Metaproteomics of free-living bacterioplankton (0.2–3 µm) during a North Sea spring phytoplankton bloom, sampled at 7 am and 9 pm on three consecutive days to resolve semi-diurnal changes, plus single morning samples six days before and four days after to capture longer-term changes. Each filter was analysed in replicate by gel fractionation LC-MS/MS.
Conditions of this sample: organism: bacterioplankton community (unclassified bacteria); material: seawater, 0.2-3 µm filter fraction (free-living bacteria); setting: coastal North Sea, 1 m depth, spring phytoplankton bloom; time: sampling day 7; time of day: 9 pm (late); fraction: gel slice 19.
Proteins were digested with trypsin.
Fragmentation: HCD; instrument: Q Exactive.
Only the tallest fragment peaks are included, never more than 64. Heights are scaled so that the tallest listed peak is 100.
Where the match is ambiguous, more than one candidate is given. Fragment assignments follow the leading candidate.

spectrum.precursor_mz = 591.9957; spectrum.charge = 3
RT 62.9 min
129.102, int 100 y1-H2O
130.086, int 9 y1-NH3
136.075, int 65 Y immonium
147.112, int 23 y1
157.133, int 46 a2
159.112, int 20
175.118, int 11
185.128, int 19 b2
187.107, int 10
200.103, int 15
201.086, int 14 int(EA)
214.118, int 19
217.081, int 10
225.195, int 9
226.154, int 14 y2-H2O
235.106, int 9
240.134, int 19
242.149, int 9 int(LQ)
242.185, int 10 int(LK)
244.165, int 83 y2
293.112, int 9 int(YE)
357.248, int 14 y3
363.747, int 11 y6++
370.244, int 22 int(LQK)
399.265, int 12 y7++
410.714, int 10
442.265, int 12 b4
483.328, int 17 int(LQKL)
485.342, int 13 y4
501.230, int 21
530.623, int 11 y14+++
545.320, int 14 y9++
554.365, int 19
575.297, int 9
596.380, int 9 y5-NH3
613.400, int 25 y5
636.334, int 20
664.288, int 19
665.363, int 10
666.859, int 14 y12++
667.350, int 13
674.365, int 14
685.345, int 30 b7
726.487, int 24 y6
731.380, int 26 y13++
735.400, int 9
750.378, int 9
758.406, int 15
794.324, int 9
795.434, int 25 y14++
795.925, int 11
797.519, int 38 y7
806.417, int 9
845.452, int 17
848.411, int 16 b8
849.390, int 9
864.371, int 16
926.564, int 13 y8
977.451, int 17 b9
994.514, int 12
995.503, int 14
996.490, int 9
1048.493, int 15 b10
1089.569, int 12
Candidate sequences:
* ALKEAGDYEALQKLPK: 0.99
Monoisotopic mass: 1772.9672 Da | Precursor mass error: -1.1 ppm | Cleavages seen: 12 of 15 | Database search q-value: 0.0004 | Residues the ladder does not order: A1-L2, A5-D7